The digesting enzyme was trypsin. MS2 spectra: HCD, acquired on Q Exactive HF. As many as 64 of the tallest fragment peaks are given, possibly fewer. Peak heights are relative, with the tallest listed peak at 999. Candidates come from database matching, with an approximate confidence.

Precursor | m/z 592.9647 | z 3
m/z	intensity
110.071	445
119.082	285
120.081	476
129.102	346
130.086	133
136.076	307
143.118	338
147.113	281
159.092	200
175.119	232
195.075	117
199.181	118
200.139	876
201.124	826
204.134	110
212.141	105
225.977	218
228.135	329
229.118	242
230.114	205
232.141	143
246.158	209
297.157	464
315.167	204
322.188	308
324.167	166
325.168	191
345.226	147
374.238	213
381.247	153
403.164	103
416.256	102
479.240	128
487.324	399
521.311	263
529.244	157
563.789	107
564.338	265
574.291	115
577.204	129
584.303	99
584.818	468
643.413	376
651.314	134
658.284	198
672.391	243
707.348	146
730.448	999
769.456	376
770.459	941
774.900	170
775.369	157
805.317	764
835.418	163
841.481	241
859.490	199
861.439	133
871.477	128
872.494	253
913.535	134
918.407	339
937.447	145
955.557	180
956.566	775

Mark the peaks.
imm H 110.071, y1-H2O+ 129.102, y1-NH3+ 130.086, imm Y 136.076, y1+ 147.113, a2+ 201.124, b2+ 229.118, y3+ 374.238, b6++ 403.164, y4+ 487.324, b4+ 529.244, int. YHEM[+15.9949] 577.204, y6+ 643.413, b5+ 658.284, y7+ 730.448, y13++ 774.900, b6+ 805.317, y8-H2O+ 841.481, y8+ 859.490, b7+ 918.407, y9-NH3+ 955.557

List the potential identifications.
DLYHEM[+15.9949]IESGVINLK
Conf.: secure, 99%

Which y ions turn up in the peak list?
y1, y3, y4, y6, y7, y8 and y13.